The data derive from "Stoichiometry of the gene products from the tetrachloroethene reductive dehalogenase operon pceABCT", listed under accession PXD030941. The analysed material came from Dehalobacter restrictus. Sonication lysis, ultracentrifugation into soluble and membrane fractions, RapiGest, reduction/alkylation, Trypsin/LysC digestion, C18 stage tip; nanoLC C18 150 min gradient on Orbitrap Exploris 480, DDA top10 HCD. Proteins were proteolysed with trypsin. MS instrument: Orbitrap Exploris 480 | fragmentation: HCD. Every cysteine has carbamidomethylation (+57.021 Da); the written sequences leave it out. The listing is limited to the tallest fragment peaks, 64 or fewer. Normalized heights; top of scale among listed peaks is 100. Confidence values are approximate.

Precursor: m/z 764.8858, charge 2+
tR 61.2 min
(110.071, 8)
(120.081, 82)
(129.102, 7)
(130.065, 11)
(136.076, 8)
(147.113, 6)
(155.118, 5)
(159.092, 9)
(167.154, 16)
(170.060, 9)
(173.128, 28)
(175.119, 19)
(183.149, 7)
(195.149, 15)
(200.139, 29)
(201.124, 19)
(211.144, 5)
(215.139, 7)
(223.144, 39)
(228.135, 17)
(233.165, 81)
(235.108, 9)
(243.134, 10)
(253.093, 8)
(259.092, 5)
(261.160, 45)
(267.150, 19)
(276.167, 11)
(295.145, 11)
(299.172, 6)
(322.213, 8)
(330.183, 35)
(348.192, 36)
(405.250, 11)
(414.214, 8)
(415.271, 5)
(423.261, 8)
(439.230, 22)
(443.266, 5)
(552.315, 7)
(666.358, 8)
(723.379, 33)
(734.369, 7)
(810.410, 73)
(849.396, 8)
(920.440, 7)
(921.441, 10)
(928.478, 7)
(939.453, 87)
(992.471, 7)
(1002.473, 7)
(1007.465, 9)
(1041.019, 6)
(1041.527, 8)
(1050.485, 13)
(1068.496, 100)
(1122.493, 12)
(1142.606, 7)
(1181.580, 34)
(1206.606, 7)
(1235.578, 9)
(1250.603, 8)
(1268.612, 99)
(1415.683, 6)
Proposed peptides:
1. LFSLEESGNIYTR	near certain, 99%
Molecular formula: C68H105N17O23; Precursor mass error: +0.1 ppm; Matched intensity: 75%; Bond coverage: 12 of 12; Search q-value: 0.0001; From protein: Homocysteine synthase (GQ588_12630, A0A857DKU1); Species: Dehalobacter restrictus
Assigned peaks:
* 120.081 = imm F
* 136.076 = imm Y
* 173.128 = int. SL-CO
* 175.119 = y1
* 200.139 = int. NI-CO
* 201.124 = int. SL
* 215.139 = int. LE-CO
* 228.135 = int. NI
* 233.165 = a2
* 235.108 = int. FS
* 243.134 = int. LE
* 259.092 = int. EE
* 261.160 = b2
* 276.167 = y2
* 330.183 = b3-H2O
* 348.192 = b3
* 439.230 = y3
* 443.266 = b4-H2O
* 552.315 = y4
* 666.358 = y5
* 723.379 = y6
* 810.410 = y7
* 921.441 = y8-H2O
* 939.453 = y8
* 1050.485 = y9-H2O
* 1068.496 = y9
* 1181.580 = y10
* 1250.603 = y11-H2O
* 1268.612 = y11
* 1415.683 = y12